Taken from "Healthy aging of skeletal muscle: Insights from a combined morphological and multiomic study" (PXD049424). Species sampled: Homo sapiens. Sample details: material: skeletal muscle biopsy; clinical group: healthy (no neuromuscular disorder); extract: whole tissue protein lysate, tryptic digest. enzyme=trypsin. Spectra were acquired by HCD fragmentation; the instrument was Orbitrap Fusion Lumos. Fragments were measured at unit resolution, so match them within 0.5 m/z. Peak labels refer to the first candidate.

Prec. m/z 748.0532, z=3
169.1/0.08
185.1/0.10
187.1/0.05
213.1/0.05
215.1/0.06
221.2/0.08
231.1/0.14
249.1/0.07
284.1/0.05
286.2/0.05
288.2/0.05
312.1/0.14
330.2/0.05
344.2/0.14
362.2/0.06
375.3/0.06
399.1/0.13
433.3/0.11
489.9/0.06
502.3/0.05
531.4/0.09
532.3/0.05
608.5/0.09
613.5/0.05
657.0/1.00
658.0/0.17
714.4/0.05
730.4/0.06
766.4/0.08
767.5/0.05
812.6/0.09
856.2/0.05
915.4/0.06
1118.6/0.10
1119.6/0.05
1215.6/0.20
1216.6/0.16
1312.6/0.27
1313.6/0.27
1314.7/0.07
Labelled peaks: 221.2 = a2+ | 231.1 = b2-H2O+ | 249.1 = b2+ | 344.2 = b3-H2O+ | 362.2 = b3+ | 375.3 = y3+ | 433.3 = b4+ | 531.4 = y9++ | 532.3 = b5+ | 608.5 = y11++ | 657.0 = y12++ | 714.4 = y13++ | 766.4 = y6+ | 767.5 = y6+ isotope | 812.6 = y15++ | 856.2 = y16++ | 1118.6 = y10+ | 1119.6 = y10+ isotope | 1215.6 = y11+ | 1216.6 = y11+ isotope | 1312.6 = y12+ | 1313.6 = y12+ isotope
Ranking: {"FTLAVSPVDPPGTPD[Dehydrated]YIDVTR": 0.60, "FTLAVSPVDPPGT[Dehydrated]PDYIDVTR": 0.25}
The fragments leave the site open.
Protein match: Titin (TTN, Q8WZ42) | Location: 28775-28795 | Neutral mass: 2241.138 Da